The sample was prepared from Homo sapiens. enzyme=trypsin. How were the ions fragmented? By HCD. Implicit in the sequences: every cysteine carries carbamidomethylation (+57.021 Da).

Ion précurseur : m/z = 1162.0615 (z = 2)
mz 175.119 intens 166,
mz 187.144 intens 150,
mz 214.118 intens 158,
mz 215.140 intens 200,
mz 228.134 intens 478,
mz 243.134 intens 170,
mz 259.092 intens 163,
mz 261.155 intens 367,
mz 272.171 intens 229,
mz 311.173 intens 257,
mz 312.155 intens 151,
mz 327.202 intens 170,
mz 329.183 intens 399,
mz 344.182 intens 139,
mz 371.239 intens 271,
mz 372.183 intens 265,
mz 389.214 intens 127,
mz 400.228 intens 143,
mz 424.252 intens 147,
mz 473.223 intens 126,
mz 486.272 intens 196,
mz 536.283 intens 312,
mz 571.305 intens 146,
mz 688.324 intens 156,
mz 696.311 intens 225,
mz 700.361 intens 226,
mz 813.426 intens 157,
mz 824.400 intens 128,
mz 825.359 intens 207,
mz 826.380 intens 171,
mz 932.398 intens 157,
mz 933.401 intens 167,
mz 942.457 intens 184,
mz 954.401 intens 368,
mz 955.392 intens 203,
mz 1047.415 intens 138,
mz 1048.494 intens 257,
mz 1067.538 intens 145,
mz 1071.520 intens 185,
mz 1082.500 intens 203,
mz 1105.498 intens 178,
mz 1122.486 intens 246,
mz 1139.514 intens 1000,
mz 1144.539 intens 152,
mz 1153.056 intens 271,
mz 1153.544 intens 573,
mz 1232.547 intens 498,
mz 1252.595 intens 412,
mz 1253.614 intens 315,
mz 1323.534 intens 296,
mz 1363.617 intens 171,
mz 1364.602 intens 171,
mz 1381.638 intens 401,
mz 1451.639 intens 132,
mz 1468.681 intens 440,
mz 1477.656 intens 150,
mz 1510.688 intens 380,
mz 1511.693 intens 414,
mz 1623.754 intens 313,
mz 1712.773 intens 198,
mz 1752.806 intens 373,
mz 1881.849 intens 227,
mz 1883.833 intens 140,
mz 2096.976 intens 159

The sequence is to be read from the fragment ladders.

The precursor m/z of 1162.0615 at charge 2+ translates to a neutral mass of 2322.108 Da.

y ions, from the C-terminus, starting at water plus a proton (19.018):
y2 261.155: +242.137 = a gap that may be E + L/I, or K + N (this step gives no order)
y3 389.214: +128.059 = Q
y4 536.283: +147.069 = F
y5 696.311: +160.028 = C(+57.02)
y6 825.359: +129.048 = E
y7 954.401: +129.042 = E
y8 1082.500: +128.099 = K
y9 1139.514: +57.014 = G
y10 1252.595: +113.081 = L/I
y11 1381.638: +129.043 = E
y12 1510.688: +129.050 = E
y13 1623.754: +113.066 = L/I
y14 1752.806: +129.052 = E
y15 1881.849: +129.043 = E
Last y ion to whole peptide (MH+): 441.27 = a stretch that the mass alone does not identify

Start at 1.007 (a proton) and follow the b series from the N-terminus:
b2 228.134: +227.127 = a gap that may be A + R, or L/I + N, or Q + V (this step gives no order)
b3 329.183: +101.049 = T
b5 571.305: +242.122 = a gap that may be E + L/I, or K + N (this step gives no order)
b7 813.426: +242.121 = a gap that may be E + L/I, or K + N, or N + Q (this step gives no order)
b9 1071.520: +258.094 = perhaps E + E

b 329.183 plus y 1881.849 differs from the neutral mass plus two protons by 113.09 = L/I

That gives (227.127 Da)TLEELEELGKEECFQ(242.137 Da); these steps do not settle the rest. L is written for L/I.

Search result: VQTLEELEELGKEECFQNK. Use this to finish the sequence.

- VQ: calculated 227.127, observed 227.127
- NK: calculated 242.138, observed 242.137
Calculated mass 2322.105 Da; observed 2322.108 Da.

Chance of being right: 0.99
Fragment matches: int TL-CO = 187.144, int TL = 215.140, b2 = 228.134, int LE = 243.134, int EE = 259.092, y2 = 261.155, b3-H2O = 311.173, b3-NH3 = 312.155, b3 = 329.183, int TLE = 344.182, y3-NH3 = 372.183, y3 = 389.214, b4-H2O = 424.252, int TLEE = 473.223, y4 = 536.283, b5 = 571.305, y5 = 696.311, b7 = 813.426, y6 = 825.359, y7 = 954.401, y17++ = 1048.494, b9 = 1071.520, y8 = 1082.500, y9-NH3 = 1122.486, y9 = 1139.514, precursor-H2O++ = 1153.056, precursor-NH3++ = 1153.544, y10 = 1252.595, y11-H2O = 1363.617, y11-NH3 = 1364.602, y11 = 1381.638, y12 = 1510.688, y12 isotope = 1511.693, y13 = 1623.754, y14 = 1752.806, y15 = 1881.849